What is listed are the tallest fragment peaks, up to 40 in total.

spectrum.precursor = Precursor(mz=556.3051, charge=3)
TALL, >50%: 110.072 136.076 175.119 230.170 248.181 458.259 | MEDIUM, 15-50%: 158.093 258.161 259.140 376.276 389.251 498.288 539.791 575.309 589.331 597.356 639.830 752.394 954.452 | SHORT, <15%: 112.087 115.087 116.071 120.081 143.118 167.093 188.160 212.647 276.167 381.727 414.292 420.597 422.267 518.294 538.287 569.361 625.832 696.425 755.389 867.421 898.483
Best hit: [+229.1629]-ERVVSDYAEITR
Conf.: 99%
Mods: a TMT 6/10/11-plex tag on the N-terminus | Calculated mass: 1665.8889 Da | Bonds covered: 9 of 11 | Precursor neutral mass: 1665.893 Da | Order taken from the database: E1-R2
Peaks accounted for: {"y1 +R": 175.119, "y2 +T": 276.167, "y3 +I": 389.251, "y4 +E": 518.294, "y5 +A": 589.331, "y6 +Y": 752.394, "y7 +D": 867.421, "y8 +S": 954.452, "b2^2 +[+229.1629]-ER": 258.161, "b6^2": 458.259, "b7^2 +Y": 539.791, "b8^2 +A": 575.309, "b9^2 +E": 639.830, "y1-NH3": 158.093, "y2-NH3": 259.140, "b2-NH3": 498.288, "b3-NH3": 597.356, "b4-NH3": 696.425, "b6-NH3": 898.483, "immonium R-NH3": 112.087, "immonium Y": 136.076, "cleaved tag": 230.170}

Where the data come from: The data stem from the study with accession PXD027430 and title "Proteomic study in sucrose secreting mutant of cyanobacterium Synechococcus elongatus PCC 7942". The sample analysed here came from Synechococcus elongatus PCC 7942 = FACHB-805. Experimental condition: strain: PCC 7942. Proteins were subjected to digestion with trypsin. The instrument was Q Exactive HF.